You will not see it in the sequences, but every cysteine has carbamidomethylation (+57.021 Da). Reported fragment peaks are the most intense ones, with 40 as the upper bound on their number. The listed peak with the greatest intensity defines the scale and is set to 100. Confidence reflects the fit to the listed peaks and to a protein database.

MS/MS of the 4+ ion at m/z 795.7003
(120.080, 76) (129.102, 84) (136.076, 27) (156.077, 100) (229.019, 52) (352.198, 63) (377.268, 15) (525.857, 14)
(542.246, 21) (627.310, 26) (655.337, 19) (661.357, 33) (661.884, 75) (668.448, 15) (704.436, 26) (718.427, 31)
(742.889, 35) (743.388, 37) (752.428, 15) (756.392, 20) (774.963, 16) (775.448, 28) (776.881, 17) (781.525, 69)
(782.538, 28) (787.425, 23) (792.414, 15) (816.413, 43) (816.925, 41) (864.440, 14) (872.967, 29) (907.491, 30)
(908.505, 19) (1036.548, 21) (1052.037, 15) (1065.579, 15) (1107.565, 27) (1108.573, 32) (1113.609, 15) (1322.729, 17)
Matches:
1. KIKQGLLPSLEDLLFYTIAEGQEKIPVH [high, 90%]
Mods: none
Elemental formula: C148H239N35O42
Calculated mass: 3178.7642 Da
Matched intensity: 61%
Cleavages seen: 12 of 27
Protein's organism: Homo sapiens
Interpreted peaks: imm F 120.080, imm Y 136.076, y1 156.077, y3 352.198, internal PSLED 542.246, y12++ 661.357, b12++ 661.884, b6 668.448, b13++ 718.427, y13++ 742.889, y13++ isotope 743.388, b14++ 774.963, b7 781.525, y14++ 816.413, y15-NH3++ 864.440, y15++ 872.967, y8 907.491, y9 1036.548, y10 1107.565, y10 isotope 1108.573

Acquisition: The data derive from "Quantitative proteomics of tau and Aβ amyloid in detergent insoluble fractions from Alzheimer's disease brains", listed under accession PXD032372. Source species: Homo sapiens. The sample: material: frontal cortex; clinical group: Alzheimer's disease. The protease here was Lys-N. Instrument = Orbitrap Eclipse; fragmentation = HCD.